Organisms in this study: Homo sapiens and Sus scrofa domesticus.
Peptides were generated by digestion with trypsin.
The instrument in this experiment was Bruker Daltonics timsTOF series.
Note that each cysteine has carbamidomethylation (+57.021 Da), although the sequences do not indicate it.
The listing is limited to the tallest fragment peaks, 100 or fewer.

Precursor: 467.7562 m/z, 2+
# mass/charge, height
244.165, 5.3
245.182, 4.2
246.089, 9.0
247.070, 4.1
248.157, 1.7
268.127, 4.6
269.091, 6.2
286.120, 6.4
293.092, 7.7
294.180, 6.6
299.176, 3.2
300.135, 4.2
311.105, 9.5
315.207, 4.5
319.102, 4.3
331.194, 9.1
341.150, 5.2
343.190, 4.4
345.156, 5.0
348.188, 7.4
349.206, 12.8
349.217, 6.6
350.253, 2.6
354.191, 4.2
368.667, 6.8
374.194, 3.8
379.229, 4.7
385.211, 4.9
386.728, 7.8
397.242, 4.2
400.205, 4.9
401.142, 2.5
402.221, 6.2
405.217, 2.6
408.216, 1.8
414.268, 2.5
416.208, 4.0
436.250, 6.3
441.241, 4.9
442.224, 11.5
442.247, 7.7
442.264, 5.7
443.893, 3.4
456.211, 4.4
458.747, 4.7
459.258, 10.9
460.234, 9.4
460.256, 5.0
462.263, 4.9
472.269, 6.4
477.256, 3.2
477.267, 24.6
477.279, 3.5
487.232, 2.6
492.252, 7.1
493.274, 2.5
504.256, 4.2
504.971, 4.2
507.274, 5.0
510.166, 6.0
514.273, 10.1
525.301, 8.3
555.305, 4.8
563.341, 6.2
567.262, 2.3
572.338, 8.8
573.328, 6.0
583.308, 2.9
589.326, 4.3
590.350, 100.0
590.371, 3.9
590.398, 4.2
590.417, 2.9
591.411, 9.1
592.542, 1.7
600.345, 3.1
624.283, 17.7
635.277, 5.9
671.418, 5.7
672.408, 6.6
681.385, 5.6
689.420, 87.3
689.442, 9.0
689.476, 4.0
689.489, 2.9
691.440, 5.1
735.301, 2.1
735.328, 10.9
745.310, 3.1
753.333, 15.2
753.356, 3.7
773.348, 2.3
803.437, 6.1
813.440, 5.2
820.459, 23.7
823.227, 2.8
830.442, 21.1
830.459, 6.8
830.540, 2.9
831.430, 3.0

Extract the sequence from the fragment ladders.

With m/z 467.7562 and charge 2+, the precursor has a neutral mass of 933.498 Da.

y ladder from the C-terminus, baseline water + proton = 19.018:
y2 248.157: +229.139 = a gap that could be K + T
y3 349.206: +101.049 = T
y4 477.267: +128.061 = Q
y5 590.350: +113.083 = L/I
y6 689.420: +99.070 = V
y7 820.459: +131.039 = M
MH+ minus the last y ion: 114.05 = N

b ladder from the N-terminus, baseline proton = 1.007:
b2 246.089: +245.082 = a gap that could be M + N
b3 345.156: +99.067 = V

Sequence with mass gaps: NMVLQT<gap 229.139>. Leu and Ile weigh the same, so both are written L.

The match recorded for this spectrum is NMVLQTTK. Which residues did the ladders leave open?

229.139 = TK (calculated 229.143)
Calculated mass 933.495 Da; observed 933.498 Da.

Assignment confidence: very high, 99%
Ion assignments: 246.09 [b2] | 248.16 [y2] | 331.19 [y3-H2O] | 345.16 [b3] | 349.21 [y3] | 402.22 [y7-NH3(2+)] | 442.26 [internal VLQT] | 458.75 [p-H2O(2+)] | 459.26 [y4-H2O] | 460.23 [y4-NH3] | 477.27 [y4] | 572.34 [y5-H2O] | 573.33 [y5-NH3] | 590.35 [y5] | 671.42 [y6-H2O] | 689.42 [y6] | 803.44 [y7-NH3] | 820.46 [y7]